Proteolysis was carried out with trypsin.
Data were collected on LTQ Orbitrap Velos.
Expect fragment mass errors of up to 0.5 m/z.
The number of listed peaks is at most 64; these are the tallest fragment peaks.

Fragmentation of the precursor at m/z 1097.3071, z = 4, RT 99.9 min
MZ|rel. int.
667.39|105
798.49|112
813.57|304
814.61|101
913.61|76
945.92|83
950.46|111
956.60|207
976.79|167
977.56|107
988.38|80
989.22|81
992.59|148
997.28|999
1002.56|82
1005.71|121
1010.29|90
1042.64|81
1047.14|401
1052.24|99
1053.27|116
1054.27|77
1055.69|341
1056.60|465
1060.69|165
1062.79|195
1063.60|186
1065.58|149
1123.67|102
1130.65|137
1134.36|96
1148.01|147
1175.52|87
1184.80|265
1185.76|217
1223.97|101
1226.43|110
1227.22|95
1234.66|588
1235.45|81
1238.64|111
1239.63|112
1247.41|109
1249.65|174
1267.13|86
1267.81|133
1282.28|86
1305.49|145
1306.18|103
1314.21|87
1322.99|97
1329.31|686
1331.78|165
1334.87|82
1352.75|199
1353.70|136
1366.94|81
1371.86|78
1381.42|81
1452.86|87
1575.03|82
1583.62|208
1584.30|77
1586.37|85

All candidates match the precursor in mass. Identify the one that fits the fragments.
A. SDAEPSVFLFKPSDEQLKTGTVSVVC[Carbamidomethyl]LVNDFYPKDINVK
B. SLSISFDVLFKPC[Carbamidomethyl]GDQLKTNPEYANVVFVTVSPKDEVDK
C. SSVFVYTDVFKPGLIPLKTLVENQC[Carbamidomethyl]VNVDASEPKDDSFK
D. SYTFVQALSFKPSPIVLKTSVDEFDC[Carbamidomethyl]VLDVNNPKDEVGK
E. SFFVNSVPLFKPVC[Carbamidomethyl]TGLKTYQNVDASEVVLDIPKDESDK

A - SDAEPSVFLFKPSDEQLKTGTVSVVC[Carbamidomethyl]LVNDFYPKDINVK.

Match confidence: 99%
Peaks accounted for:
813.57 y7
814.61 y7 iso1
913.61 y24(3+)
976.79 y8
1005.71 y17(2+)
1010.29 b18(2+)
1060.69 b19(2+)
1123.67 y9
1134.36 y20(2+)
1148.01 y30(3+)
1184.80 y21(2+)
1234.66 y32(3+)
1238.64 y10
1282.28 b24(2+)
1305.49 y23(2+) or b35(3+)
1331.78 b25(2+)
1352.75 y11
1353.70 y11 iso1
1371.86 y36(3+)
1583.62 y28(2+)